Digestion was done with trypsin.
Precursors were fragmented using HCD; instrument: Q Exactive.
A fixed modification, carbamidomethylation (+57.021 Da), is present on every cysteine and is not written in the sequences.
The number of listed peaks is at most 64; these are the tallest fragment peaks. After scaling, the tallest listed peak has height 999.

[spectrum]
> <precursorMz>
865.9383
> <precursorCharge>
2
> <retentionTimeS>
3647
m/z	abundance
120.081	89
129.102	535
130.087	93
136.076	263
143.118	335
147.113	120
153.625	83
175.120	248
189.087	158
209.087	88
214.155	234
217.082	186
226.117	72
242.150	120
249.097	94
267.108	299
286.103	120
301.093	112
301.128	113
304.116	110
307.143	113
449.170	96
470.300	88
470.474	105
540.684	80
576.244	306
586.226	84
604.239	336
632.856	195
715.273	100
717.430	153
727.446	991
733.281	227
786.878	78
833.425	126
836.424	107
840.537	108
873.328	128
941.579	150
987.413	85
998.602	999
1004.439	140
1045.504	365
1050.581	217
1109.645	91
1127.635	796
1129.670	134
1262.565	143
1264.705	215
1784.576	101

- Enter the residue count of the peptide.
  15 residues.

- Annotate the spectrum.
  imm. Y 136.076, y1+ 175.120, a2+ 189.087, int. LQ-CO 214.155, b2+ 217.082, int. LQ 242.150, int. HE-H2O 249.097, int. HE 267.108, b3-H2O+ 286.103, int. YH 301.128, b3+ 304.116, b4-H2O+ 449.170, a5+ 576.244, b5-H2O+ 586.226, b5+ 604.239, y11++ 632.856, b6-H2O+ 715.273, y6+ 727.446, b6+ 733.281, y7+ 840.537, y8+ 941.579, y9+ 998.602, b9+ 1004.439, y10-H2O+ 1109.645, y10+ 1127.635, y11+ 1264.705

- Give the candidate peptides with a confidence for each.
  SESYHEGTIPLQTLR - 0.99

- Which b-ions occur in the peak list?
  b2, b3, b5, b6 and b9.

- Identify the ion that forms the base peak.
  m/z 998.602 is labelled y9+, which refers to the last 9 residues (GTIPLQTLR), charge 1+.

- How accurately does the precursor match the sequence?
  A theoretical m/z of 865.9390 puts the error at -0.8 ppm.

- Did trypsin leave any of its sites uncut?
  None.